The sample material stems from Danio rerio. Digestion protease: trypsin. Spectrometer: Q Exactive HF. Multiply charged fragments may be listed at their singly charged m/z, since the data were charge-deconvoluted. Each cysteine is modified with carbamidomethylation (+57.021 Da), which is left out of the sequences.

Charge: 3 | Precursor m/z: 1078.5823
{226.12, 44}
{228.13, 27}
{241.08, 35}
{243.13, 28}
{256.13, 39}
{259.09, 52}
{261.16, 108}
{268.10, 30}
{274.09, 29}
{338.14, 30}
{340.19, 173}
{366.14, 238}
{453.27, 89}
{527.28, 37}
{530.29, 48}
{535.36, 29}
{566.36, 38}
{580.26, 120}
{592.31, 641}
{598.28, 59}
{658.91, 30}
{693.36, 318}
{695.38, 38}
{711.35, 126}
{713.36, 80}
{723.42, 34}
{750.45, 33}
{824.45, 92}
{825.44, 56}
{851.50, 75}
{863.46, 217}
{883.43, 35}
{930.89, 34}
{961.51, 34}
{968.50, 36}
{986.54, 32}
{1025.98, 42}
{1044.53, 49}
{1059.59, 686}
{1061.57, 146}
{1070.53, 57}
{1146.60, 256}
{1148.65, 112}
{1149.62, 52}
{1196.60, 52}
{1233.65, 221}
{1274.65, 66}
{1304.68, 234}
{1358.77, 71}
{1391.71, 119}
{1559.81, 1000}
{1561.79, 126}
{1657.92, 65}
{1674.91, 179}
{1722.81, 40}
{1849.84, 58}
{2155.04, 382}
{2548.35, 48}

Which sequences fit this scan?
EEPLEIIKPVPISQTPASASSPVGLTPAYNK
Posterior probability: 0.99

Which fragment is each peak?
241.08  b2-H2O
243.13  LE internal
256.13  PAS internal
259.09  b2
261.16  y2
338.14  b3-H2O
340.19  EPL internal
453.27  PLEI internal
527.28  PISQT internal
530.29  y10++
566.36  PLEII internal
580.26  b5-H2O
592.31  y5
598.28  b5
693.36  y6
711.35  b6
723.42  b13++
824.45  b7
863.46  y8
1059.59  y10
1146.60  y11
1148.65  b10
1233.65  y12
1304.68  y13
1358.77  b12
1391.71  y14
1559.81  y16
1657.92  b15-NH3
1674.91  b15

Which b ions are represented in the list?
b2, b5, b6, b7, b10, b12, b13 and b15.

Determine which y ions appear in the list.
y2, y5, y6, y8, y10, y11, y12, y13, y14 and y16.

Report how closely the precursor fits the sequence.
The expected m/z is 1078.5816, making the error +0.6 ppm.

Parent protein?
PDZ and LIM domain protein 5b isoform 2 (pdlim5b, Q7ZVC1), residues 96 to 126.